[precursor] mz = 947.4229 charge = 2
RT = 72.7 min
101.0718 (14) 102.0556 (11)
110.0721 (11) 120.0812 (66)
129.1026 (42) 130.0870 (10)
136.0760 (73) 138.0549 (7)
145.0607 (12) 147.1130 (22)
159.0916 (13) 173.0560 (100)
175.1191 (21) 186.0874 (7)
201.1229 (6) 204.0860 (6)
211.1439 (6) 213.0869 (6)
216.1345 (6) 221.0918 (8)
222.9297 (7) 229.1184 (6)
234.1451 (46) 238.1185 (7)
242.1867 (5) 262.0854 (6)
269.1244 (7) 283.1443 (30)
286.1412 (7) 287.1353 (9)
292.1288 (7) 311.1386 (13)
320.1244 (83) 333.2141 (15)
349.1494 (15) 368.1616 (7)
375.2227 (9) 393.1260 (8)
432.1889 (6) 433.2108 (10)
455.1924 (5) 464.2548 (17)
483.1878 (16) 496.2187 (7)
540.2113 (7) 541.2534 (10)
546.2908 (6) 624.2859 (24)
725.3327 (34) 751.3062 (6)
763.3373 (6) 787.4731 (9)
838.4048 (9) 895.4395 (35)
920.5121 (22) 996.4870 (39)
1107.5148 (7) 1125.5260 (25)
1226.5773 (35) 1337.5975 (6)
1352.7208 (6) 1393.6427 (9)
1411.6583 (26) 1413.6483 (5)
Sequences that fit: {"[Carbamyl]-EFYGQTETGLTC[Carbamidomethyl]MVSK": "99%"}
Mods: carbamylation on the N-terminus and carbamidomethylation on C12; Calculated monoisotopic mass: 1892.8285 Da; From protein: Acyl-coenzyme A synthetase ACSM2B, mitochondrial (ACSM2B, Q68CK6); Location: 359-374; Protein's organism: Homo sapiens; Measured neutral mass: 1892.831 Da
Fragment annotation:
* 147.1130 = y1
* 234.1451 = y2
* 333.2141 = y3
* 464.2548 = y4
* 624.2859 = y5
* 725.3327 = y6
* 895.4395 = y8
* 996.4870 = y9
* 1125.5260 = y10
* 1226.5773 = y11
* 1411.6583 = y13
* 173.0560 = b1
* 320.1244 = b2
* 483.1878 = b3
* 540.2113 = b4
* 129.1026 = y1-H2O
* 130.0870 = y1-NH3
* 216.1345 = y2-H2O
* 1107.5148 = y10-H2O
* 1337.5975 = y12-NH3
* 1393.6427 = y13-H2O
* 751.3062 = b6-H2O
* 145.0607 = a1
* 292.1288 = a2
* 455.1924 = a3
* 186.0874 = internal GQ
* 221.0918 = internal YG
* 262.0854 = internal TC[Carbamidomethyl]
* 269.1244 = internal GQT-H2O
* 283.1443 = internal FY-CO
* 287.1353 = internal GQT
* 311.1386 = internal FY
* 349.1494 = internal YGQ
* 368.1616 = internal FYG
* 393.1260 = internal TC[Carbamidomethyl]M
* 432.1889 = internal GLTC[Carbamidomethyl]
* 496.2187 = internal FYGQ
* 101.0718 = imm. Q
* 102.0556 = imm. E
* 120.0812 = imm. F
* 136.0760 = imm. Y

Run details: The biological material was derived from Homo sapiens. Sample details: material: liver tissue; method: LC-MS/MS, Q Exactive HF. The proteins were cleaved with trypsin. Spectra were acquired by HCD fragmentation.